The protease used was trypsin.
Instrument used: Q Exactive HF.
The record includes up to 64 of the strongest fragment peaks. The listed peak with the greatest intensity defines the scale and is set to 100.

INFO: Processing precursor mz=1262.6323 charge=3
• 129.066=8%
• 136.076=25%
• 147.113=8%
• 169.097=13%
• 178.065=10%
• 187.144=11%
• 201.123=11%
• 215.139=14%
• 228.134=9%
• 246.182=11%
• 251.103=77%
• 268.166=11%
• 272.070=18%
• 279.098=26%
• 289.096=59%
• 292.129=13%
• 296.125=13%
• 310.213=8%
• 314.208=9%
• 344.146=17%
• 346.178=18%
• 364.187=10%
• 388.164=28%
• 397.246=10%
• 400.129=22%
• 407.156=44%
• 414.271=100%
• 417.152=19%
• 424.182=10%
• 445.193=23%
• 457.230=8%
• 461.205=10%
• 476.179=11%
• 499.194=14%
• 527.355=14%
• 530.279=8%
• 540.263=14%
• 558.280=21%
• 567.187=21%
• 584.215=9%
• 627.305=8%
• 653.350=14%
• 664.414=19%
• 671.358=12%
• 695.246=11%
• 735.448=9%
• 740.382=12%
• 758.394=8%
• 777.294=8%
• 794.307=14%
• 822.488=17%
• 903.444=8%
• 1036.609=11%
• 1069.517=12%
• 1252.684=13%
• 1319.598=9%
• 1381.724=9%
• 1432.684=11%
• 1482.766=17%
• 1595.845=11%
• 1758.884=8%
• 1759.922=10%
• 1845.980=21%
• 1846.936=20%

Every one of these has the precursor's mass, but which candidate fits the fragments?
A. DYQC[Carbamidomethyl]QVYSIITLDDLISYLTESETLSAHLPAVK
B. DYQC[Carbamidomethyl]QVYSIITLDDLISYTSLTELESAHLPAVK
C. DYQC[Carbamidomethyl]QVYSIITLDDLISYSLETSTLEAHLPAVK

Select A (DYQC[Carbamidomethyl]QVYSIITLDDLISYLTESETLSAHLPAVK).

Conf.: 0.99
Annotation:
* 136.076 = imm Y
* 147.113 = y1
* 169.097 = int. PA
* 187.144 = int. IT-CO
* 201.123 = int. SI
* 215.139 = int. IT
* 228.134 = int. QV
* 246.182 = y2
* 251.103 = a2
* 268.166 = int. PAV
* 279.098 = b2
* 289.096 = int. QC[Carbamidomethyl]
* 292.129 = int. YQ
* 314.208 = int. SII
* 344.146 = int. LDD
* 346.178 = int. YSI-H2O
* 364.187 = int. YSI
* 388.164 = int. C[Carbamidomethyl]QV
* 397.246 = y4-NH3
* 407.156 = b3
* 414.271 = y4
* 417.152 = int. QC[Carbamidomethyl]Q
* 445.193 = int. TLDD
* 457.230 = int. LDDL
* 527.355 = y5
* 567.187 = b4
* 664.414 = y6
* 695.246 = b5
* 735.448 = y7
* 777.294 = b6-NH3
* 794.307 = b6
* 822.488 = y8
* 1036.609 = y10
* 1252.684 = y12
* 1381.724 = y13
* 1482.766 = y14
* 1595.845 = y15
* 1845.980 = y17